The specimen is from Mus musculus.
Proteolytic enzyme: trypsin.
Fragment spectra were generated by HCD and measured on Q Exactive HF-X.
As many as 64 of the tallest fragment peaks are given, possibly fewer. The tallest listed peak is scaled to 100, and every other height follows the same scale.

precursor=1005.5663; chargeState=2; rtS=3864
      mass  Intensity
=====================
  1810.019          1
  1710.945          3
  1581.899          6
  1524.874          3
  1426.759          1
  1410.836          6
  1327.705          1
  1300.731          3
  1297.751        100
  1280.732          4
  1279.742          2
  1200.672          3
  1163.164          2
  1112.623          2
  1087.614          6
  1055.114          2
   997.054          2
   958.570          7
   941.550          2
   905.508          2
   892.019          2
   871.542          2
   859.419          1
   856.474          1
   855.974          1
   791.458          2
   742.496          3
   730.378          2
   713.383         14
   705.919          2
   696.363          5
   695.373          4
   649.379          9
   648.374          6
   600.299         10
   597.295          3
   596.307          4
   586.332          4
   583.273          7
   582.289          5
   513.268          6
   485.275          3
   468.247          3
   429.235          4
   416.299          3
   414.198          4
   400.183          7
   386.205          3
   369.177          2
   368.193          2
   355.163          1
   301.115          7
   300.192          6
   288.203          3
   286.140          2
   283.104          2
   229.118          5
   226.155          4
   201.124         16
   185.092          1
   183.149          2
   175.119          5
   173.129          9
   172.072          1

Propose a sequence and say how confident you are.
TVVEGNIPIESEVNLKLR
Confidence: 0.99

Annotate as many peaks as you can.
1297.75 -> y11, 201.12 -> b2, 713.38 -> b7, 600.30 -> b6, 173.13 -> a2, 649.38 -> y11^2, 301.12 -> int(EGN), 958.57 -> y8, 583.27 -> b6-NH3, 400.18 -> int(VEGN), 300.19 -> b3, 1581.90 -> y14, 1410.84 -> y12, 1087.61 -> y9, 582.29 -> b6-H2O, 229.12 -> int(VE), 696.36 -> b7-NH3, 175.12 -> y1, 695.37 -> b7-H2O, 429.24 -> b4, 1280.73 -> y11-NH3, 414.20 -> int(EGNI), 1710.95 -> y15, 416.30 -> y3, 468.25 -> b5-H2O, 288.20 -> y2, 742.50 -> y6, 1524.87 -> y13, 997.05 -> precursor-NH3^2, 941.55 -> y8-NH3, 283.10 -> int(EGN-H2O), 286.14 -> int(VEG), 905.51 -> y16^2, 1279.74 -> y11-H2O, 705.92 -> y12^2, 871.54 -> y7, 791.46 -> y14^2, 172.07 -> int(GN), 856.47 -> y15^2 13C, 1810.02 -> y16, 855.97 -> y15^2

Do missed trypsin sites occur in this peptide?
Yes, 1: after K16.

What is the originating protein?
Lymphocyte-specific helicase (Hells, Q60848), residues 527 to 544.

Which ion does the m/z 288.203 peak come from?
m/z 288.203 is identified as y2, representing the last 2 residues (LR), charge 1+.

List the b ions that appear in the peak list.
b2, b3, b4, b6 and b7.